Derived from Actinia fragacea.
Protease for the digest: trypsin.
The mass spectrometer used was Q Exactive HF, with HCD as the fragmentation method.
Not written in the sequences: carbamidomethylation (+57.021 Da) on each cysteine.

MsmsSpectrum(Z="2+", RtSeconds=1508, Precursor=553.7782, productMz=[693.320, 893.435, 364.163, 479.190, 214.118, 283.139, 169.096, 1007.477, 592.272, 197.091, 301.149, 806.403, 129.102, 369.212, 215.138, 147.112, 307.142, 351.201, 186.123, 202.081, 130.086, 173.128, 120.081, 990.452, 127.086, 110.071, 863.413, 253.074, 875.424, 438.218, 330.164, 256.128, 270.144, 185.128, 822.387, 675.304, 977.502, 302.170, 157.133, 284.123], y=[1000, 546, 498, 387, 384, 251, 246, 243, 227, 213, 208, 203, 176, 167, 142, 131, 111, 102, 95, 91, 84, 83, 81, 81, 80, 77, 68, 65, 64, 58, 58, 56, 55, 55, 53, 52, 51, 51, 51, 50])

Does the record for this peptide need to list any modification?
No, nothing to report.

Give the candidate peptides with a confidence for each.
VNSITLDGCK
Certainty: 99%

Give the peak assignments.
147.112,y1
307.142,y2
364.163,y3
479.190,y4
592.272,y5
693.320,y6
806.403,y7
893.435,y8
1007.477,y9
214.118,b2
301.149,b3
129.102,y1-H2O
130.086,y1-NH3
675.304,y6-H2O
875.424,y8-H2O
438.218,y8-H2O^2
990.452,y9-NH3
197.091,b2-NH3
283.139,b3-H2O
284.123,b3-NH3
186.123,a2
202.081,int. NS
215.138,int. IT
302.170,int. SIT
330.164,int. TLD

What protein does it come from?
Adenylyl cyclase-associated protein (LOC116292297, A0A6P8HGA7, Actinia tenebrosa), residues 354 to 363.

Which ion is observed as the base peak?
The peak at m/z 693.320 is assigned to y6, which represents the last 6 residues (TLDGCK), charge 1+.

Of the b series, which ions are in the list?
b2 and b3.

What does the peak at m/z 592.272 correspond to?
m/z 592.272 is assigned as y5, that is, the last 5 residues (LDGCK), charge 1+.